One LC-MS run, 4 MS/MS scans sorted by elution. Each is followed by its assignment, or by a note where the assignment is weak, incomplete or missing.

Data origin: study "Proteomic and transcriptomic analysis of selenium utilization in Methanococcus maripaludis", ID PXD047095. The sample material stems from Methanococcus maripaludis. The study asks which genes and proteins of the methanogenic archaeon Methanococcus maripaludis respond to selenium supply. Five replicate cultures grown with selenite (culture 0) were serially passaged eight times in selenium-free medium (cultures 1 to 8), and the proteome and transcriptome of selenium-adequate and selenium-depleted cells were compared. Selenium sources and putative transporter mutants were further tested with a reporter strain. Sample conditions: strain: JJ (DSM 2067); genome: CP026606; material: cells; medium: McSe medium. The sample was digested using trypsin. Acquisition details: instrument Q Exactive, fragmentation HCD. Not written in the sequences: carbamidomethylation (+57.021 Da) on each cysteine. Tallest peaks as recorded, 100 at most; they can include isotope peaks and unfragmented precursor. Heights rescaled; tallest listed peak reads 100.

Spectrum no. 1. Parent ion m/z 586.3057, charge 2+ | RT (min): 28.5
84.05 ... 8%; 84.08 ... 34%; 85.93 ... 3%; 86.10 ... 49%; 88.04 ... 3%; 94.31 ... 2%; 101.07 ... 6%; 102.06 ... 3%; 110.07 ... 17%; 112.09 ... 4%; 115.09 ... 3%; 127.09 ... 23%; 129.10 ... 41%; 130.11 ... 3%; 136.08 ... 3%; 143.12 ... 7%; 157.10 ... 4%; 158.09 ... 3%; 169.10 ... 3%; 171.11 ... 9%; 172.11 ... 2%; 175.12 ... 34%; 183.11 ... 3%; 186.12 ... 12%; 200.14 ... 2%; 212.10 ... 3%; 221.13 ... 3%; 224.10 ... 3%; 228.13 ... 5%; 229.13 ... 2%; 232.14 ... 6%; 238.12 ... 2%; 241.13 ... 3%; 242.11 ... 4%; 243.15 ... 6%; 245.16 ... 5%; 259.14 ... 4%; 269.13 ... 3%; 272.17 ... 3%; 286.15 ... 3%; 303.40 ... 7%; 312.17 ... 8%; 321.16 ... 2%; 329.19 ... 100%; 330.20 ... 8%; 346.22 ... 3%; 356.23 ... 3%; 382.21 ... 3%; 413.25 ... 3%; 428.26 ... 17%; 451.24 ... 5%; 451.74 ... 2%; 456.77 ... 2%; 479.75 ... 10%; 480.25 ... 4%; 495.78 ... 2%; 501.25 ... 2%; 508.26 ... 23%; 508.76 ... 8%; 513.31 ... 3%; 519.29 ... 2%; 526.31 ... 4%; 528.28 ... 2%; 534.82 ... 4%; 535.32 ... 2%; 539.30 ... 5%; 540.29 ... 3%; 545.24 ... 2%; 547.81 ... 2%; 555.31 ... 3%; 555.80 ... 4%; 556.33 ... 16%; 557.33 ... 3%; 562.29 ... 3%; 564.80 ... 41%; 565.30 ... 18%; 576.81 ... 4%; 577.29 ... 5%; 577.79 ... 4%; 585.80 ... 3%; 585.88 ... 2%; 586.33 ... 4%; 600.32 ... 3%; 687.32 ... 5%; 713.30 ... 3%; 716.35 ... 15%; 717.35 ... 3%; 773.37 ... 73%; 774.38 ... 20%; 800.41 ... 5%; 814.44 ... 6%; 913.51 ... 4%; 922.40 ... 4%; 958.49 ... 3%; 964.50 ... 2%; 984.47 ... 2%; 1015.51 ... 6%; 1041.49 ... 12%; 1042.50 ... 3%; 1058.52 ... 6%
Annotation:
175.12 → y_1 +R
232.14 → y_2 +G
329.19 → y_3 +P
428.26 → y_4 +V
556.33 → y_5 +Q
716.35 → y_6 +C
773.37 → y_7 +G
501.25 → y_9^2+ +GK[Carbamyl]
1058.52 → y_10 +G
171.11 → b_2 +IG
228.13 → b_3 +G
158.09 → y_1-17
312.17 → y_3-17
539.30 → y_5-17
984.47 → y_9-17
1041.49 → y_10-17
382.21 → b_4-17
143.12 → a_2
200.14 → a_3
229.13 → internal GK[Carbamyl]
286.15 → internal GGK[Carbamyl]
84.05 → imm(Q-17)
86.10 → imm(L/I)
101.07 → imm(Q)
112.09 → imm(R-17)
330.20 → y_3 iso1
557.33 → y_5 iso1
717.35 → y_6 iso1
774.38 → y_7 iso1
1042.50 → y_10-17 iso1
Top candidate: IGGK[Carbamyl]GCQVPGR
Confidence in the match: 80%
Other contenders: [Carbamyl]-IGGKGCQVPGR (confidence 10%)

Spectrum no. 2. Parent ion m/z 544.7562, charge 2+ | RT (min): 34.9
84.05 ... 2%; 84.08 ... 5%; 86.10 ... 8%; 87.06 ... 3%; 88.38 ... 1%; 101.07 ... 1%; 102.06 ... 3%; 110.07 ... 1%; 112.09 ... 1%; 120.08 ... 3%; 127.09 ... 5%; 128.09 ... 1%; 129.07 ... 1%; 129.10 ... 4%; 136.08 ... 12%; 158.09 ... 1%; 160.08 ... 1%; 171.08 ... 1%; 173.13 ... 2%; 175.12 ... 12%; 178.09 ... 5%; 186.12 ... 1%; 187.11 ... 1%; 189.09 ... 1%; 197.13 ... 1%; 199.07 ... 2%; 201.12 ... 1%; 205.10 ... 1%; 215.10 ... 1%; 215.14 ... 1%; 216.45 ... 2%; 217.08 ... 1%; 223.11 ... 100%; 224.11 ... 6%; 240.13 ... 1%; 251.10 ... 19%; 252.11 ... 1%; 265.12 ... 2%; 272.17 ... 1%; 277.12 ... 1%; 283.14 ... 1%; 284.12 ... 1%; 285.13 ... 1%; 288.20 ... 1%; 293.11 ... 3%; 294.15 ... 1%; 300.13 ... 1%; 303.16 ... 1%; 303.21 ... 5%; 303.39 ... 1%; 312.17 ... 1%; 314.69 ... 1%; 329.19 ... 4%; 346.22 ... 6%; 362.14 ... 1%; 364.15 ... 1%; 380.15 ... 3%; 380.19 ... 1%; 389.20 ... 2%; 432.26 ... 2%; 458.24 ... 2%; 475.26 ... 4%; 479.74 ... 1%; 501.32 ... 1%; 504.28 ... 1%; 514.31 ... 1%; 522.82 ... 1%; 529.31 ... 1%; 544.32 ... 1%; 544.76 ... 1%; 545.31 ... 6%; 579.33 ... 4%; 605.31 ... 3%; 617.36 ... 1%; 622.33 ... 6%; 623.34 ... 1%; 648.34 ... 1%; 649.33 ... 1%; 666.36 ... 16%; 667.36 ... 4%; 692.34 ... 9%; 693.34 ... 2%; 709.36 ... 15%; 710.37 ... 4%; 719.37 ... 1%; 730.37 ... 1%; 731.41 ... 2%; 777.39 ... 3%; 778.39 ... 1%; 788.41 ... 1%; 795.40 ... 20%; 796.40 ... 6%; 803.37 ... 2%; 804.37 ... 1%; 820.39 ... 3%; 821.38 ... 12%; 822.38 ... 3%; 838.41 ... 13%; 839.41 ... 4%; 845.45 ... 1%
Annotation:
175.12 → y_1 +R
346.22 → y_2 +K[Carbamyl]
475.26 → y_3 +E
622.33 → y_4 +F
709.36 → y_5 +S
838.41 → y_6 +E
251.10 → b_2 +SY
380.15 → b_3 +E
158.09 → y_1-17
329.19 → y_2-17
458.24 → y_3-17
605.31 → y_4-17
303.16 → y_4-17^2+
692.34 → y_5-17
820.39 → y_6-18
821.38 → y_6-17
362.14 → b_3-18
223.11 → a_2
189.09 → internal ES-28
199.07 → internal ES-18
217.08 → internal ES
265.12 → internal YE-28
277.12 → internal FE
293.11 → internal YE
364.15 → internal ESF
84.05 → imm(E-18)
102.06 → imm(E)
112.09 → imm(R-17)
120.08 → imm(F)
136.08 → imm(Y)
224.11 → a_2 iso1
252.11 → b_2 iso1
623.34 → y_4 iso1
693.34 → y_5-17 iso1
710.37 → y_5 iso1
822.38 → y_6-17 iso1
839.41 → y_6 iso1
Top candidate: SYESFEK[Carbamyl]R
Confidence in the match: 90%
Other contenders: none
Chemical formula: C47H69N13O17
Explained intensity: 65%

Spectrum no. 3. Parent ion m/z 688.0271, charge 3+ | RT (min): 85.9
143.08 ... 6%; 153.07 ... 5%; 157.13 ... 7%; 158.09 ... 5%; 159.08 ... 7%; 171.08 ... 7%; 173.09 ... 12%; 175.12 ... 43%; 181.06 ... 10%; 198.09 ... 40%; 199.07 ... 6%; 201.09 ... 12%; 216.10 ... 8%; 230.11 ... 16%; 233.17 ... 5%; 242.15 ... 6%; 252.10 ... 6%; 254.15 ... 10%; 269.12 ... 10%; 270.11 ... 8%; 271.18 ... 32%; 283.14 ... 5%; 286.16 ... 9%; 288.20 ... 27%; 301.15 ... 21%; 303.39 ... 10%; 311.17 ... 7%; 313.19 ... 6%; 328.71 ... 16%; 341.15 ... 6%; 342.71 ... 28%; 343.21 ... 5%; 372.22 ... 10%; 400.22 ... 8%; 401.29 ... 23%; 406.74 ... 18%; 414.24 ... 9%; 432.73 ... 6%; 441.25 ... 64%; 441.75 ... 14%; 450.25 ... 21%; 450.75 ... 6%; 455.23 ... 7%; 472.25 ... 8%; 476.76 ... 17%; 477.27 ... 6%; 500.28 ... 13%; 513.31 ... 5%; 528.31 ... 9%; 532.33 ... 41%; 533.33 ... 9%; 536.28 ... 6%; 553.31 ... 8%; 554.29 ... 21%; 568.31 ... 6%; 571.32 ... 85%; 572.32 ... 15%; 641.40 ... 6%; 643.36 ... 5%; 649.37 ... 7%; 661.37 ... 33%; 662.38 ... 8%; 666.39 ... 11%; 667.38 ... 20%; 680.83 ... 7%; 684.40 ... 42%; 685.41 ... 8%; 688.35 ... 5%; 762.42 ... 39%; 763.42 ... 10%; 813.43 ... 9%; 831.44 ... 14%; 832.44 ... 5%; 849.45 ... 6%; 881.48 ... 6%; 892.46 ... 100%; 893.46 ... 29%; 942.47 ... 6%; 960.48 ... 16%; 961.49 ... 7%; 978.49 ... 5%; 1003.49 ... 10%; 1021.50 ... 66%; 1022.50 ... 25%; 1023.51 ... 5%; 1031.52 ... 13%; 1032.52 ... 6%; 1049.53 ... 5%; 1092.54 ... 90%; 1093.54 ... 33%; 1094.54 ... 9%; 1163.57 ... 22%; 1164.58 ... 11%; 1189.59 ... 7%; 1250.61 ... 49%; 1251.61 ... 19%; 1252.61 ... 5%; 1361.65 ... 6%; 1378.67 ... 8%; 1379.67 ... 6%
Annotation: no ion series assigned
Top candidate: no confident match

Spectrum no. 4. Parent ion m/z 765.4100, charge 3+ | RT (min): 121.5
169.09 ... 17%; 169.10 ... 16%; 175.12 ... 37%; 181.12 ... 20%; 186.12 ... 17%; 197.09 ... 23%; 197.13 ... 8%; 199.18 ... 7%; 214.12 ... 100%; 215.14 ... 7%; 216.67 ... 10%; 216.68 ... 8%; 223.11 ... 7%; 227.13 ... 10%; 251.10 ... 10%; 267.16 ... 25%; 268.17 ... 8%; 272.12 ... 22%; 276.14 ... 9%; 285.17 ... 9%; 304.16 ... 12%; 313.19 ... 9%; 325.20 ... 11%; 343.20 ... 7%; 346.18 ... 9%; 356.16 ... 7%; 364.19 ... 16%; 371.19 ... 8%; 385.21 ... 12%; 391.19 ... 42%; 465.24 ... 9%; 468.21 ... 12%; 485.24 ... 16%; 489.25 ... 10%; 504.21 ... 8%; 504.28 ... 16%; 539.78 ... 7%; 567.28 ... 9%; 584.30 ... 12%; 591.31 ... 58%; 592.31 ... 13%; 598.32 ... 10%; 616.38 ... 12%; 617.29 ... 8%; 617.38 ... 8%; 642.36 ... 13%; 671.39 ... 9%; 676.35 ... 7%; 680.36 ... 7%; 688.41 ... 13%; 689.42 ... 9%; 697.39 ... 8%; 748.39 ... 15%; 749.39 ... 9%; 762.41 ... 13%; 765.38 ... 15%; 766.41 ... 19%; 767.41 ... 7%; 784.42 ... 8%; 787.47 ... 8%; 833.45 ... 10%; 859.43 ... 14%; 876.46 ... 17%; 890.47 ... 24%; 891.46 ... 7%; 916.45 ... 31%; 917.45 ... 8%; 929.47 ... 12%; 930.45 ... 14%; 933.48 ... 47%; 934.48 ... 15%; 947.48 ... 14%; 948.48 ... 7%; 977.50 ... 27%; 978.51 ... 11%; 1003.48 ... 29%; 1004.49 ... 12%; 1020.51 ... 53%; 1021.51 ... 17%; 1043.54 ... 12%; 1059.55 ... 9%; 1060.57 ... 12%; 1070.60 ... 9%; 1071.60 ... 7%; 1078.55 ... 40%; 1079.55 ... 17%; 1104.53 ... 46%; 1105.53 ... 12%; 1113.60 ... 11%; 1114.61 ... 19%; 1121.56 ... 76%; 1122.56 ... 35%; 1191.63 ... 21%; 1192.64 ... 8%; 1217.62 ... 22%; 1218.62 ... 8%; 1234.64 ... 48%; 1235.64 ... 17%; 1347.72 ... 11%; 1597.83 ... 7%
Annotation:
175.12 → y_1 +R
304.16 → y_2 +E
391.19 → y_3 +S
504.28 → y_4 +I
591.31 → y_5 +S
762.41 → y_6 +K[Carbamyl]
876.46 → y_7 +N
933.48 → y_8 +G
1020.51 → y_9 +S
1121.56 → y_10 +T
1234.64 → y_11 +I
1347.72 → y_12 +I
1597.83 → y_14 +SY
214.12 → b_2 +VN
313.19 → b_3 +V
485.24 → b_5 +GD
584.30 → b_6 +V
697.39 → b_7 +I
784.42 → b_8 +S
947.48 → b_9 +Y
1060.57 → b_10 +I
859.43 → y_7-17
916.45 → y_8-17
1003.48 → y_9-17
1104.53 → y_10-17
1217.62 → y_11-17
197.09 → b_2-17
468.21 → b_5-17
567.28 → b_6-17
680.36 → b_7-17
929.47 → b_9-18
930.45 → b_9-17
1043.54 → b_10-17
186.12 → a_2
197.13 → internal IT-18
215.14 → internal IT
223.11 → internal SY-28
251.10 → internal SY
272.12 → internal VGD
346.18 → internal ISY-18
364.19 → internal ISY
371.19 → internal VGDV
385.21 → internal GDVI
592.31 → y_5 iso1
917.45 → y_8-17 iso1
934.48 → y_8 iso1
948.48 → b_9 iso1
1004.49 → y_9-17 iso1
1021.51 → y_9 iso1
1105.53 → y_10-17 iso1
1122.56 → y_10 iso1
1218.62 → y_11-17 iso1
1235.64 → y_11 iso1
Top candidate: VNVGDVISYIITSGNK[Carbamyl]SISER
Confidence in the match: 90%
Other contenders: none
Chemical formula: C98H164N28O35
Explained intensity: 66%